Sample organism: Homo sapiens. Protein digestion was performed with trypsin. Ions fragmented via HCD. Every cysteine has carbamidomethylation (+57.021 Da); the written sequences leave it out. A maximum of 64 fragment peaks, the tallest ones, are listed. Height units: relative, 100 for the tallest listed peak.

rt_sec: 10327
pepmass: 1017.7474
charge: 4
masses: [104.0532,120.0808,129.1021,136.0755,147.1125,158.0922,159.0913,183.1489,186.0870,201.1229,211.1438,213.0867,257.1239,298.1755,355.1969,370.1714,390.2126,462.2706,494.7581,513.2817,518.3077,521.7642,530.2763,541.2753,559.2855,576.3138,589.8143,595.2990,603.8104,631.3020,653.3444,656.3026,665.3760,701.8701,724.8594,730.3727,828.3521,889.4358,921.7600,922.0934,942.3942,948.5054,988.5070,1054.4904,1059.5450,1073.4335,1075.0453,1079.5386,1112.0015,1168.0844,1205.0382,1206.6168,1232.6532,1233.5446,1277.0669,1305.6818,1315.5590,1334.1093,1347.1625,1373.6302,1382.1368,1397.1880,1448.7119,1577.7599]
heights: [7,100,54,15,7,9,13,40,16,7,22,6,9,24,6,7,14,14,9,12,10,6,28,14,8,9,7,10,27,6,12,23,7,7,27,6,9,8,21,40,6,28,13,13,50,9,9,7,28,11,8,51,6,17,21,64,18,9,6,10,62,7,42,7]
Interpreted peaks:
mz,ion
104.0532,M immonium
120.0808,F immonium
129.1021,y1-H2O+
136.0755,Y immonium
147.1125,y1+
158.0922,internal-AN-CO
159.0913,W immonium
183.1489,internal-PI-CO
186.0870,internal-AN
201.1229,internal-TV
211.1438,internal-PI
213.0867,internal-PD
298.1755,internal-PIS
355.1969,internal-PISG
370.1714,internal-PSAN
390.2126,y3+
462.2706,b4+
494.7581,b9++
518.3077,y4+
521.7642,b10-NH3++
530.2763,b10++
541.2753,internal-PISGW
559.2855,b5-NH3+
576.3138,b5+
595.2990,b11-NH3++
603.8104,b11++
653.3444,b12++
656.3026,internal-PISGWN(deam)
665.3760,y5+
701.8701,b13++
724.8594,y12++
889.4358,b8+
921.7600,y24+++
922.0934,y24+++ isotope
948.5054,y7+
988.5070,b9+
1054.4904,y18++
1059.5450,b10+
1079.5386,y8+
1112.0015,y19++
1205.0382,y20++
1206.6168,b11+
1233.5446,y21++
1277.0669,y22++
1305.6818,b12+
1373.6302,y24-NH3++
1382.1368,y24++
1448.7119,y12+
1577.7599,y13+
Proposed sequence: KIGYNPDTVAFVPISGWN(deam)GDNMLEPSANMPWFKGWK (0.98)
PTMs: deamidation on N18
Chemical formula: C189H271N45O52S2
Monoisotopic mass: 4066.9386 Da
Share of listed intensity explained: 89%
Observed mass: 4066.960 Da
Residues whose order the peaks leave open: K1-Y4, P6-T8, G19-L23, P25-N28, P30-W31, G34-W35